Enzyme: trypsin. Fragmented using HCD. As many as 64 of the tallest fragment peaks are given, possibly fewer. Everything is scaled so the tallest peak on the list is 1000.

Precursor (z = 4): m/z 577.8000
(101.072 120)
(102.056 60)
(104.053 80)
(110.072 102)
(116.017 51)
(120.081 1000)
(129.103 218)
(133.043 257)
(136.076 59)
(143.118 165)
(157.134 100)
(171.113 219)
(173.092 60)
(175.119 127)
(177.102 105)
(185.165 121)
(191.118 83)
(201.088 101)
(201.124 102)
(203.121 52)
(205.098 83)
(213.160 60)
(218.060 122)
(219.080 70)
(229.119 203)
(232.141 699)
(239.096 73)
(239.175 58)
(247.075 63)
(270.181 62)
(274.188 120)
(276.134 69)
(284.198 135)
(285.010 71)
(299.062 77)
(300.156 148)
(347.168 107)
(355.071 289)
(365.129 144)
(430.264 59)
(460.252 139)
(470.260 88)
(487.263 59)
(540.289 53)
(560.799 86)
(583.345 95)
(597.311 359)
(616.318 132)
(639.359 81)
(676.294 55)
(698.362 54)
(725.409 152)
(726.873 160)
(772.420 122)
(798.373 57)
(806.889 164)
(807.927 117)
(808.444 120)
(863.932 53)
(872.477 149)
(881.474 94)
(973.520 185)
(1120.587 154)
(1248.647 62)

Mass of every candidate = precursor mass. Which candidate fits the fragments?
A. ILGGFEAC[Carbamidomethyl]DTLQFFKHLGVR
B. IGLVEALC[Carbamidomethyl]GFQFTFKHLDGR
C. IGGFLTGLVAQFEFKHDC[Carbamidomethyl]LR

IGLVEALC[Carbamidomethyl]GFQFTFKHLDGR, option B. Matched b and y ions per candidate: 3 for A, 18 for B and 2 for C.

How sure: 90%
Fragment ions: 101.07 imm Q, 102.06 imm E, 110.07 imm H, 120.08 imm F, 133.04 imm C(cam), 143.12 a2, 171.11 b2, 173.09 internal EA-CO, 175.12 y1, 177.10 internal GF-CO, 185.17 internal LV-CO, 201.09 internal EA, 201.12 internal VE-CO, 205.10 internal GF, 213.16 internal LV, 218.06 internal C[Carbamidomethyl]G, 229.12 internal VE, 232.14 y2, 270.18 internal GLV, 276.13 internal FQ, 284.20 b3, 300.16 internal VEA, 347.17 y3, 365.13 internal C[Carbamidomethyl]GF, 460.25 y4, 487.26 y8++, 560.80 y9++, 583.35 b6, 597.31 y5, 616.32 y10-NH3++, 698.36 y11++, 725.41 y6, 726.87 y12++, 798.37 y13-NH3++, 806.89 y13++, 872.48 y7, 973.52 y8, 1120.59 y9, 1248.65 y10